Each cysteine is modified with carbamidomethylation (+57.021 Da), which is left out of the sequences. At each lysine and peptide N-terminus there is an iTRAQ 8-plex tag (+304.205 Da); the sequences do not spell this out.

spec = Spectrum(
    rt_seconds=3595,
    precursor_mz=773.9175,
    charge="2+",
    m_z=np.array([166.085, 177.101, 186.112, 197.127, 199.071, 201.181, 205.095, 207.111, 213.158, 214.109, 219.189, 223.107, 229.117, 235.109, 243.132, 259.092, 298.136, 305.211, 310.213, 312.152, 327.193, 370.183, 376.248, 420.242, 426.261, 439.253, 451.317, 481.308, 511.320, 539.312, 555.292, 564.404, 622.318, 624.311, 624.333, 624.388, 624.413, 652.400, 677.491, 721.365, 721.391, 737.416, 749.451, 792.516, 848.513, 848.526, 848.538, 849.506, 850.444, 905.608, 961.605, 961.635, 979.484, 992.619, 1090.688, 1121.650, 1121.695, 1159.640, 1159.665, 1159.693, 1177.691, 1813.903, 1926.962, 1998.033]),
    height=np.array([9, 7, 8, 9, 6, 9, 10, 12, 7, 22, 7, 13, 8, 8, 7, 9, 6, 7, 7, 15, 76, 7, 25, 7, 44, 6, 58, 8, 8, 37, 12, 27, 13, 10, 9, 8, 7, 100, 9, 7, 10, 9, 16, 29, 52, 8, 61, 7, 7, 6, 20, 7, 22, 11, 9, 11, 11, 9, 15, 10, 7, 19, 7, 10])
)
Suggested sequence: AYLPVIESFGF
P(correct): 0.99
Formula: C69[13C]7H111N14[15N]O19
Theoretical neutral mass: 1545.8386 Da
Precursor error: -11.7 ppm
Backbone bonds with an ion: 9 of 10
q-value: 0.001
Measured neutral mass: 1545.820 Da
Specificity: one end was not made by the enzyme
Residues whose order the peaks leave open: E7-S8
Fragment ions: y1 at 166.085, y2-H2O at 205.095, y2 at 223.107, intact tag at 305.211, int(LPV) at 310.213, y3 at 370.183, b1 at 376.248, int(PVIE) at 439.253, a2 at 511.320, b2 at 539.312, a3 at 624.413, b3 at 652.400, b4 at 749.451, b5 at 848.513, b6 at 961.605, b8-H2O at 1159.665, b8 at 1177.691

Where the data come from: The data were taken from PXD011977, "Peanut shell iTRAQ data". The sample originates from Arachis hypogaea. Recorded for this sample: run type: fraction series; material: shell; extract: high-pH reversed-phase peptide fraction; itraq channels: mixed treatment conditions. Enzymatic digestion was performed using trypsin. Instrument for these spectra: TripleTOF 5600.